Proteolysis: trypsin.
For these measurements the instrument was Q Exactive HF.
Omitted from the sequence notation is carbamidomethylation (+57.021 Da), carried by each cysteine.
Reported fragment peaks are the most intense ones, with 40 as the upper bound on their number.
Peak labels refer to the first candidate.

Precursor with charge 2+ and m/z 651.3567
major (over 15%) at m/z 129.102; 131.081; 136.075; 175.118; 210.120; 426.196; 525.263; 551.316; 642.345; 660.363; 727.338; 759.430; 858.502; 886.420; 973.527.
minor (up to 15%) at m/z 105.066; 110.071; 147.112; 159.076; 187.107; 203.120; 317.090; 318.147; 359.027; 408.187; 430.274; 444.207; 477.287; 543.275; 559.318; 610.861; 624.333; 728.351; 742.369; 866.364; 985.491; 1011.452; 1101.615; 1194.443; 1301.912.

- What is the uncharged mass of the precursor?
  By the relation M = (m/z − 1.00728) × 2, M is 1300.699 Da.

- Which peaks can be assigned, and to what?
  175.118 -> y1, 426.196 -> b4-H2O, 430.274 -> y4, 444.207 -> b4, 525.263 -> b5-H2O, 543.275 -> b5, 551.316 -> y10 2+, 559.318 -> y5, 624.333 -> b6-H2O, 642.345 -> b6, 660.363 -> y6, 759.430 -> y7, 858.502 -> y8, 973.527 -> y9, 1101.615 -> y10

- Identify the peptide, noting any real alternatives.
  #1 EAKDVVTEAAIR - high, 99%

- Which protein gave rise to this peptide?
  Receptor expression-enhancing protein (LOC116307496, A0A6P8J6W4, Actinia tenebrosa), residues 175 to 186.

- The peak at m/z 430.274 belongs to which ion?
  m/z 430.274 is labelled y4, which refers to the last 4 residues (AAIR), charge 1+.

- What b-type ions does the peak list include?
  b4, b5 and b6.